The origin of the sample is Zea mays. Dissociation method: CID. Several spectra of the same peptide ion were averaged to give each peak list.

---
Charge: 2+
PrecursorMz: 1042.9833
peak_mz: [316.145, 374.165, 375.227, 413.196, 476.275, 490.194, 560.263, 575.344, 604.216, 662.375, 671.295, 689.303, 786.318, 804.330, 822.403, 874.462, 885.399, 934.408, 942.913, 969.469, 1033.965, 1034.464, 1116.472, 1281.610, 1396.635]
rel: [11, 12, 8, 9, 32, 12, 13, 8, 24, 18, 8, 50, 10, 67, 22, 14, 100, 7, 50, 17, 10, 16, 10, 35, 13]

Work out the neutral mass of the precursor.
Subtract 1.00728 from the m/z and multiply the result by 2: 2083.952 Da.

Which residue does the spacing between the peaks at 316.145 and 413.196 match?
The step is 97.051; proline (P) has residue mass 97.053 and matches it.

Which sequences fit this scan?
SIDPFEDPSQFC(cam)SVTLSR
Assignment confidence: 0.99

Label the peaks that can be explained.
316.145 (b3), 374.165 (int PFE), 375.227 (y3), 413.196 (b4), 476.275 (y4), 560.263 (b5), 575.344 (y5), 662.375 (y6), 671.295 (b6-H2O), 689.303 (b6), 786.318 (b7-H2O), 804.330 (b7), 822.403 (y7), 885.399 (y15²⁺), 934.408 (y16-NH3²⁺), 942.913 (y16²⁺), 969.469 (y8), 1033.965 (p-H2O²⁺), 1034.464 (p-NH3²⁺), 1116.472 (b10), 1281.610 (y11), 1396.635 (y12)